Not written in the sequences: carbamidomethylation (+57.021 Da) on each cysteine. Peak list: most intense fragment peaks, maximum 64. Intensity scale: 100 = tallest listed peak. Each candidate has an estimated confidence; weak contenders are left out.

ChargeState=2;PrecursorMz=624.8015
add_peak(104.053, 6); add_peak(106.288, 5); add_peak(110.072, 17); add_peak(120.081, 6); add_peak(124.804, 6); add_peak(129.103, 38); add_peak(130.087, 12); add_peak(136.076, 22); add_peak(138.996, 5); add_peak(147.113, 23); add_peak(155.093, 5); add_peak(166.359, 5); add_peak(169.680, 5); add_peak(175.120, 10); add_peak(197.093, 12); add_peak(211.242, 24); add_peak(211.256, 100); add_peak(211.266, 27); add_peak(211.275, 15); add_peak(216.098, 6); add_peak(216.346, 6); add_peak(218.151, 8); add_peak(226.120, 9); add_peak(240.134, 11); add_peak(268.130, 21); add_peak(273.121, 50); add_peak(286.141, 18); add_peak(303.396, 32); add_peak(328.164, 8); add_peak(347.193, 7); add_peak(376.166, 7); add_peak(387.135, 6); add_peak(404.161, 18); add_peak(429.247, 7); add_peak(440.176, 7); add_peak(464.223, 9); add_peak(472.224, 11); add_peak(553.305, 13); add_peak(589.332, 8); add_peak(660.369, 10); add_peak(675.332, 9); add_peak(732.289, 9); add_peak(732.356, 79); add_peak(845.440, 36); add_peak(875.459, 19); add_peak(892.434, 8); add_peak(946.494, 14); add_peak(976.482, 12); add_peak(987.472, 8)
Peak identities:
y1 +K 147.113
y3 +AE 347.193
y6 +AQE 675.332
y7 +G 732.356
y8 +I 845.440
y9 +M 976.482
b3 +TGN 273.121
b4 +M 404.161
y1-H2O 129.103
y1-NH3 130.087
b4-NH3 387.135
a4 376.166
Imm-M 104.053
First choice: TGNMIGAQEAEK
Match confidence: 0.99
Monoisotopic mass: 1247.5816 Da; Backbone bonds with an ion: 6 of 11; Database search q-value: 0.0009; Protein: Probable enoyl-CoA hydratase, mitochondrial (Echs1, Q7JR58); Position in protein: 199-210

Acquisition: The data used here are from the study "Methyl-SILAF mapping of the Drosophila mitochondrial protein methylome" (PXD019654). In terms of species, the sample is from Drosophila melanogaster. Proteins were digested with trypsin. The data were collected using HCD fragmentation.